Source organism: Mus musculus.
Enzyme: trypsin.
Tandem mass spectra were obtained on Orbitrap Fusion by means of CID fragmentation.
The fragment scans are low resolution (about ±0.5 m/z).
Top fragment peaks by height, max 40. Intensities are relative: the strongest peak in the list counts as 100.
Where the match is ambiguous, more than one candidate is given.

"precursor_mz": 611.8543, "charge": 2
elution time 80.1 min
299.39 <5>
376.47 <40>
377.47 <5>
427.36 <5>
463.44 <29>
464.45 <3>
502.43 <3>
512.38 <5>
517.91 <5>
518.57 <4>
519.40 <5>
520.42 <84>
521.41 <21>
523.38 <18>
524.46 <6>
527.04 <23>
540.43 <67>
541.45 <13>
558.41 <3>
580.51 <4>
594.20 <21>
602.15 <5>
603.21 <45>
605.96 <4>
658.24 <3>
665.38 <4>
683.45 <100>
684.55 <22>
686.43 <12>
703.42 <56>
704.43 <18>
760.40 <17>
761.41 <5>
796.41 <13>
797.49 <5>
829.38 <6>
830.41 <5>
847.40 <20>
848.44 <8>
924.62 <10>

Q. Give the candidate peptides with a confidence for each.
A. GIQQLYGSK[+229.1629] (confidence 99%)

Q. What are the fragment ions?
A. 299.39 b3; 376.47 y1; 377.47 y1 iso1; 427.36 b4; 463.44 y2; 464.45 y2 iso1; 502.43 y3-H2O; 512.38 a5; 520.42 y3; 521.41 y3 iso1; 523.38 b5-NH3; 524.46 b5-NH3 iso1; 527.04 y7++; 540.43 b5; 541.45 b5 iso1; 603.21 precursor-H2O++; 665.38 y4-H2O; 683.45 y4; 684.55 y4 iso1; 686.43 b6-NH3; 703.42 b6; 704.43 b6 iso1; 760.40 b7; 761.41 b7 iso1; 796.41 y5; 797.49 y5 iso1; 829.38 b8-H2O; 847.40 b8; 848.44 b8 iso1; 924.62 y6

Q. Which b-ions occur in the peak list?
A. b3, b4, b5, b6, b7 and b8.

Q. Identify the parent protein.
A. Matrix metalloproteinase-14 (Mmp14, P53690), residues 278 to 286.

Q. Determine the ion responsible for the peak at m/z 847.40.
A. m/z 847.40 is due to b8, that is, the first 8 residues (GIQQLYGS), charge 1+.

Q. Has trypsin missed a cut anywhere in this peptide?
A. Zero.